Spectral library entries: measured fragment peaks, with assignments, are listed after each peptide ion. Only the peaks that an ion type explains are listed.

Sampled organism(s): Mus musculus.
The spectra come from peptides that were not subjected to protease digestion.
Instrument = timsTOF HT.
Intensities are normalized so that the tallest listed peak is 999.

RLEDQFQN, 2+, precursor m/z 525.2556
243.107 54 y2-H2O
244.089 73 y2-NH3
270.189 33 b2
371.238 32 a3
391.162 125 y3-NH3
395.194 38 b6(2+)
399.229 22 b3
496.244 22 b4-H2O
497.238 43 b4-NH3
514.262 489 b4
516.252 39 p-H2O(2+)
625.296 39 b5-NH3
642.321 999 b5
761.393 249 a6
771.385 30 b6-H2O
789.391 491 b6
889.446 67 a7
917.447 222 b7
P(correct): 0.98

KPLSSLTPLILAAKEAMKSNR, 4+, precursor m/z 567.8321
211.144 122 internal-PL
339.234 155 b3
403.749 96 b8-H2O(2+)
418.209 113 y7(2+)
482.255 117 y8(2+)
487.257 161 y4-NH3
504.290 392 y4
513.307 709 b5
514.631 534 y14(3+)
517.775 570 y9(2+)
548.316 107 y15(3+)
553.292 937 y10(2+)
599.338 171 internal-PLSSLT
608.380 258 b6-H2O
609.838 932 y11(2+)
626.388 625 b6
635.337 102 y5
666.375 736 y12(2+)
706.369 577 y6
709.421 328 b7-H2O
727.435 999 b7
771.435 168 y14(2+)
835.406 206 y7
937.583 251 b9
1034.542 161 y9
1050.655 124 b10
P(correct): 0.99